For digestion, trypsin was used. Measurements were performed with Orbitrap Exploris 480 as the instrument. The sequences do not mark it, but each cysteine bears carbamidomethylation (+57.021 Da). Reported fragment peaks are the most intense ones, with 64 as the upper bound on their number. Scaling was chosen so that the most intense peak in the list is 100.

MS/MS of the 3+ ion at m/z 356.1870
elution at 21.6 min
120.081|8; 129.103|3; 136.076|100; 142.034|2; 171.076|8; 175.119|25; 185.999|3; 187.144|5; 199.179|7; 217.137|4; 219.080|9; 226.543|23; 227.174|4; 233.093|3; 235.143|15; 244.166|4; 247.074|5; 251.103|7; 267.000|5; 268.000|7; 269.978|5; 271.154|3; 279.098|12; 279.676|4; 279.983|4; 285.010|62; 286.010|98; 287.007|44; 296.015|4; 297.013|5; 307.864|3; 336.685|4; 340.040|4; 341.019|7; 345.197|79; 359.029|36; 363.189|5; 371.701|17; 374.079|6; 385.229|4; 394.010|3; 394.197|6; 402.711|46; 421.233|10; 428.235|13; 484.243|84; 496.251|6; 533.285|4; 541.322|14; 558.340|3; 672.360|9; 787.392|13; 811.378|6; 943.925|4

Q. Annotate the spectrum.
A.
175.119: y1 +R
279.676: y4++ +INR
345.197: y5++ +M
402.711: y6++ +D
484.243: y7++ +Y
428.235: y3-NH3
541.322: y4-NH3
672.360: y5-NH3
336.685: y5-NH3++
787.392: y6-NH3
394.197: y6-NH3++
235.143: a2
219.080: internal DM-CO
247.074: internal DM
251.103: internal YD-CO
271.154: internal NR
279.098: internal YD
136.076: immonium Y

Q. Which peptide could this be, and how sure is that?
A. VYDMINRR 99%

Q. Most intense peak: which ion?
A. m/z 136.076 represents immonium Y, namely the immonium ion of tyrosine.